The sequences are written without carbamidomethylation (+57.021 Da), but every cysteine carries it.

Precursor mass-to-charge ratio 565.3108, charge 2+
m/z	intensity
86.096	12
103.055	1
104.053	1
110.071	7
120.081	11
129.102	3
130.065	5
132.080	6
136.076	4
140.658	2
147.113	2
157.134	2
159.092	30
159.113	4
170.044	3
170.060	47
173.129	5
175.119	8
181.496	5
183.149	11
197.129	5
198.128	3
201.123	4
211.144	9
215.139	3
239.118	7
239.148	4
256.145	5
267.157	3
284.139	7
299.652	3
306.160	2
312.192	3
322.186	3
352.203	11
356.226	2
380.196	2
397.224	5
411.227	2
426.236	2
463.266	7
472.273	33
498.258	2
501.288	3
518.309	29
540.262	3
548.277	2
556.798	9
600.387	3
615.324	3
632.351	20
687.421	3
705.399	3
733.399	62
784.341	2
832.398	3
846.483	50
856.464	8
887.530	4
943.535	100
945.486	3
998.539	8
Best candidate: WPLTNPVFR
Certainty: confident
Competing matches: none
Mods: none | Calculated mass: 1128.6080 Da | Error: -0.9 ppm | Intensity explained: 69% | Bonds covered: 7 of 8 | Observed mass: 1128.607 Da | Order not fixed by the main ion series: P6-V7
Annotation:
943.535 → y8
733.399 → y6
846.483 → y7
472.273 → y8^2+
159.092 → imm(W)
518.309 → y4
632.351 → y5
86.096 → imm(L/I)
120.081 → imm(F)
183.149 → int(PL-CO)
211.144 → int(PL)
556.798 → precursor-NH3^2+
175.119 → y1
463.266 → y8-H2O^2+
284.139 → b2
397.224 → b3
197.129 → int(PV)
256.145 → a2
312.192 → int(PLT)
215.139 → int(LT)
615.324 → y5-NH3
322.186 → y2
426.236 → int(PLTN)

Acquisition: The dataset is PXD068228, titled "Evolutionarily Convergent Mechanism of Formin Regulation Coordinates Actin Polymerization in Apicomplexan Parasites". Sample species: Toxoplasma gondii ME49. Peptides were generated by digestion with trypsin. Run on Orbitrap Eclipse.